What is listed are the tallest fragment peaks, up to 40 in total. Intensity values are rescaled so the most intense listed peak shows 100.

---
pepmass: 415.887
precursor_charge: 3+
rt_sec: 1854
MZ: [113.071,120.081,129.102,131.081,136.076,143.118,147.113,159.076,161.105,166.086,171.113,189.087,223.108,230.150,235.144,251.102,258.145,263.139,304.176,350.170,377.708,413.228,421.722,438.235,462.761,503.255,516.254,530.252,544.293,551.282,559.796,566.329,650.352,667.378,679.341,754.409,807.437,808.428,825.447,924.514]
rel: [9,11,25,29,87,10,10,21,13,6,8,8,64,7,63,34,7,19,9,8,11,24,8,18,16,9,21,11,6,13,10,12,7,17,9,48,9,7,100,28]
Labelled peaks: 147.113 y1 +K | 438.235 y3 +YQ | 566.329 y4 +K | 667.378 y5 +T | 754.409 y6 +S | 377.708 y6^2 | 825.447 y7 +A | 413.228 y7^2 | 924.514 y8 +V | 462.761 y8^2 | 544.293 y9^2 +Y | 159.076 b2 +AS | 808.428 b8 | 129.102 y1-H2O | 258.145 y2-NH3 | 650.352 y5-NH3 | 807.437 y7-H2O | 131.081 a2 | 143.118 internal-VA-CO | 171.113 internal-VA | 189.087 internal-ST | 223.108 internal-SY-CO | 230.150 internal-TK | 235.144 internal-YV-CO | 251.102 internal-SY | 263.139 internal-YV | 350.170 internal-SYV | 136.076 immonium Y
Proposed peptides:
#1 ASYVASTKYQK	0.99
Formula: C56H88N14O18 | Monoisotopic mass: 1244.6401 Da | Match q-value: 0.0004 | Neutral mass: 1244.639 Da | Order taken from the database: A1-S2, Y9-Q10

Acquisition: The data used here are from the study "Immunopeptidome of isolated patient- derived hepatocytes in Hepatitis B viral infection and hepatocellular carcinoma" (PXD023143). Species: Homo sapiens. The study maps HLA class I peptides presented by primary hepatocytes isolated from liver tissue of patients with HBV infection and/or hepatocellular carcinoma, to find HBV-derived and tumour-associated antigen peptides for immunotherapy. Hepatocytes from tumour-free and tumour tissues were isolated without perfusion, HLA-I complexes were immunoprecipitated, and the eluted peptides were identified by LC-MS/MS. Recorded for this sample: extract: HLA-I bound peptides (immunoprecipitation). Keep in mind that nobody digested this sample with a protease before measuring it. For these measurements the instrument was Orbitrap Fusion Lumos and fragmentation was done by HCD.